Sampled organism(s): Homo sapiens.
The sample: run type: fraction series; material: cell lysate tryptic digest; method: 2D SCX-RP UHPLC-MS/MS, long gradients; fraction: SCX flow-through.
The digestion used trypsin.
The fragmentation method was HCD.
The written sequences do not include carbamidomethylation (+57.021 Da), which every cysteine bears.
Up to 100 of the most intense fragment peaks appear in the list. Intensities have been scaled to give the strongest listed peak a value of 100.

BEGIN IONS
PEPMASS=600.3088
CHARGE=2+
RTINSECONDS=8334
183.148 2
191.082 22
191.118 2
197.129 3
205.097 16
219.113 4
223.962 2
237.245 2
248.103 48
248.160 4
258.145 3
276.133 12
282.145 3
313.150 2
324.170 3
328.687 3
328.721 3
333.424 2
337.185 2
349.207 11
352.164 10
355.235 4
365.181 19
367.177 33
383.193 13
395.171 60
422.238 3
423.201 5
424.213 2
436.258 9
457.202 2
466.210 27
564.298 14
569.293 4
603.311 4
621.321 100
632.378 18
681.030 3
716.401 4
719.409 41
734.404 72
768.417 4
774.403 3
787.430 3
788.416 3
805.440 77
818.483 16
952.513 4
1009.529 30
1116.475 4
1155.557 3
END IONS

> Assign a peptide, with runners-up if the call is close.
(carb)-FGFAIGSQTTK
Chance of being right: 0.99

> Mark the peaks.
- 621.32: y6
- 805.44: y8
- 734.40: y7
- 395.17: b3
- 248.10: b2
- 367.18: a3
- 1009.53: y10
- 466.21: b4
- 191.08: b1
- 205.10: int(GF)
- 564.30: y5
- 276.13: int(GFA)
- 349.21: y3
- 248.16: y2
- 952.51: y9
- 603.31: y6-18
- 219.11: int(FA)
- 716.40: y7-18
- 787.43: y8-18
- 788.42: y8-17
- 258.15: int(IGS)
- 191.12: int(FA-28)

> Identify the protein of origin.
PEST proteolytic signal-containing nuclear protein (PCNP, Q8WW12), residues 71 to 81.

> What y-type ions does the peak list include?
y2, y3, y5, y6, y7, y8, y9 and y10.

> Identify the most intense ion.
Peak at m/z 621.321, assigned y6: the last 6 residues (GSQTTK), charge 1+.